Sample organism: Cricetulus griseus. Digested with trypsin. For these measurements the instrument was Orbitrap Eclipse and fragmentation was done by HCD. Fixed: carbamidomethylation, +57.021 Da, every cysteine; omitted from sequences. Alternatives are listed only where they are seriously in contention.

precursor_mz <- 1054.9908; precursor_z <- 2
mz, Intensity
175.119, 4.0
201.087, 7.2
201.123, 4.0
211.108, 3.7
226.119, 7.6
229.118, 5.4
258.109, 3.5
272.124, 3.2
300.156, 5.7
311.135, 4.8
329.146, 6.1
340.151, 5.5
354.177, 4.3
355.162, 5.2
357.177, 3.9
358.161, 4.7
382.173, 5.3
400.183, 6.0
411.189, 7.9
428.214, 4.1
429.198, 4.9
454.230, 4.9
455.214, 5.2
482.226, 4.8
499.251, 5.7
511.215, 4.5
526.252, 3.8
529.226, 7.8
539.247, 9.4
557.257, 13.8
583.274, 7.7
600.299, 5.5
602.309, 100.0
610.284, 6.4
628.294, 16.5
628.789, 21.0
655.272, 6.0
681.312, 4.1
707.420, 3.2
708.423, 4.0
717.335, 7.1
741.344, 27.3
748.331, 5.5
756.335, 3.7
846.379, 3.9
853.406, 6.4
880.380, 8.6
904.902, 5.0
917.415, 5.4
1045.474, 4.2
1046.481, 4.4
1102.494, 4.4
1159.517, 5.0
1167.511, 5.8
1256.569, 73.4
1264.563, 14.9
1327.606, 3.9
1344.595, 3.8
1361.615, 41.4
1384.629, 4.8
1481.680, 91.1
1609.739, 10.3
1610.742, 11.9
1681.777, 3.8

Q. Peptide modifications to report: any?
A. No modifications to list.

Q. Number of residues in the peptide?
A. The peptide has 23 residues.

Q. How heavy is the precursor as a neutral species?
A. Using (m/z − 1.00728) × 2, the mass is 2107.967 Da.

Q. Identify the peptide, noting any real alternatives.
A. EVEAAGAPGAPGGGAAEDPAQMR (almost certain, 99%)

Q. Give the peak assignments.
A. 175.119 [y1], 201.087 [int. EA], 201.123 [a2], 211.108 [b2-H2O], 226.119 [int. GAP], 229.118 [b2], 272.124 [int. EAA], 300.156 [int. VEA], 329.146 [int. EAAG], 340.151 [b3-H2O], 358.161 [b3], 411.189 [b4-H2O], 429.198 [b4], 482.226 [b5-H2O], 539.247 [b6-H2O], 557.257 [b6], 600.299 [a7], 602.309 [y5], 610.284 [b7-H2O], 628.294 [b7], 628.789 [y13^2], 717.335 [y6], 741.344 [y16^2], 846.379 [y7], 853.406 [b10], 917.415 [y8], 1045.474 [y10], 1046.481 [precursor-NH3^2], 1102.494 [y11], 1159.517 [y12], 1256.569 [y13], 1327.606 [y14], 1384.629 [y15], 1481.680 [y16], 1609.739 [y18], 1610.742 [y18 isotope]